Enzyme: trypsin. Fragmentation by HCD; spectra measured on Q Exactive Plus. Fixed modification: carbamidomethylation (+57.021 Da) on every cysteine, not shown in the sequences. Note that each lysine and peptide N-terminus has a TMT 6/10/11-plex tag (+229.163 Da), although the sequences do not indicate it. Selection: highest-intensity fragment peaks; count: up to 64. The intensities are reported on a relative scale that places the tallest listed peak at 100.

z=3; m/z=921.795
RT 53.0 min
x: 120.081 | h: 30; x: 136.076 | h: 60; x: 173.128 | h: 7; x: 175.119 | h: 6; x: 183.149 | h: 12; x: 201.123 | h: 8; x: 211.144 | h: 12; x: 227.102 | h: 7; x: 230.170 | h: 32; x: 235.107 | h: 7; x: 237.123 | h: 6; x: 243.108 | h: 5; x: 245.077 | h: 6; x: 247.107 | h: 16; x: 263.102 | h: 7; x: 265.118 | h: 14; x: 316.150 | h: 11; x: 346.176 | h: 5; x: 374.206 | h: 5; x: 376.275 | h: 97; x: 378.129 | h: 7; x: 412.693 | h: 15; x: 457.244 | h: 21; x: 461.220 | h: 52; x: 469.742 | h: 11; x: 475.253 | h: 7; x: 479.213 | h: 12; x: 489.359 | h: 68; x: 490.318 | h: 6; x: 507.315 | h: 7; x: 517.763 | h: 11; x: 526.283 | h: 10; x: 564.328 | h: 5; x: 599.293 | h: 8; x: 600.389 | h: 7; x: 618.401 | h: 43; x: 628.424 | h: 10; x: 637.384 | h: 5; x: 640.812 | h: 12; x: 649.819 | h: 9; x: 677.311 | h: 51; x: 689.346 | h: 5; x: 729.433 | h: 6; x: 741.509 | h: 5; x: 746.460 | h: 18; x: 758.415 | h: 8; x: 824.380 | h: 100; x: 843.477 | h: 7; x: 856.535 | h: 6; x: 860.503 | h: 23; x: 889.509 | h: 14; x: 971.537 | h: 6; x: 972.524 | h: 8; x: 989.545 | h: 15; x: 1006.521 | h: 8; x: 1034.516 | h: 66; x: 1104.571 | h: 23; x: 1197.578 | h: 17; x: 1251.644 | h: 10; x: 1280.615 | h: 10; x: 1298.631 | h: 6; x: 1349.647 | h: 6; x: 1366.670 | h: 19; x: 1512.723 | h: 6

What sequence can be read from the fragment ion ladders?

The 3+ precursor ion, m/z 921.795, has neutral mass 2762.363 Da.

y fragments, read from the C-terminus, starting with one water and one proton (19.018):
y1 376.275: +357.257 = K(+229.16)
y2 489.359: +113.084 = L/I
y3 618.401: +129.042 = E
y4 746.460: +128.059 = Q
y5 860.503: +114.043 = N
y6 989.545: +129.042 = E
y7 1104.571: +115.026 = D
y8 1251.644: +147.073 = F
y9 1366.670: +115.026 = D
The whole peptide (MH+) lies 1396.70 above the last y ion, matching a stretch that the mass alone does not identify

Beginning at a proton (1.007), read the b ions from the N-terminus:
b2 475.253: +474.246 = a gap (could be M + N, after taking off the terminal +229.16, in either order)
b4 677.311: +202.058 = a gap (could be A + M, or D + S, in either order)
b5 824.380: +147.069 = F
b7 1034.516: +210.136 = a gap (could be L/I + P, in either order)
b8 1197.578: +163.062 = Y
b9 1298.631: +101.053 = T
b11 1512.723: +214.092 = a gap (could be D + V, in either order)

Joining the ladders at b 1298.631 and y 1366.670: 99.08 = V

Putting the steps together: [gap 474.246][gap 202.058]F[gap 210.136]YTVDFDENQELK. This is not a full sequence. L is written for L/I.

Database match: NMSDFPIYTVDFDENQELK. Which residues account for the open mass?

[TMT6plex]-NM weighs 474.246, for the gap of 474.246.
SD weighs 202.059, for the gap of 202.058.
PI weighs 210.137, for the gap of 210.136.
The peptide's calculated mass is 2762.351 Da.

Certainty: 0.99
Fragment ions:
- 120.081: immonium F
- 136.076: immonium Y
- 173.128: internal-TV-CO
- 183.149: internal-PI-CO
- 201.123: internal-TV
- 211.144: internal-PI
- 230.170: intact tag
- 235.107: internal-DF-CO
- 237.123: internal-YT-CO
- 243.108: internal-NQ
- 245.077: internal-DE
- 247.107: internal-YT-H2O
- 263.102: internal-DF
- 265.118: internal-YT
- 316.150: internal-TVD
- 374.206: internal-PIY
- 376.275: y1
- 378.129: internal-DFD
- 457.244: b2-H2O
- 475.253: b2
- 479.213: internal-YTVD
- 489.359: y2
- 600.389: y3-H2O
- 618.401: y3
- 677.311: b4
- 689.346: internal-PIYTVD
- 729.433: y4-NH3
- 746.460: y4
- 824.380: b5
- 843.477: y5-NH3
- 860.503: y5
- 971.537: y6-H2O
- 972.524: y6-NH3
- 989.545: y6
- 1006.521: a7
- 1034.516: b7
- 1104.571: y7
- 1197.578: b8
- 1251.644: y8
- 1280.615: b9-H2O
- 1298.631: b9
- 1349.647: y9-NH3
- 1366.670: y9
- 1512.723: b11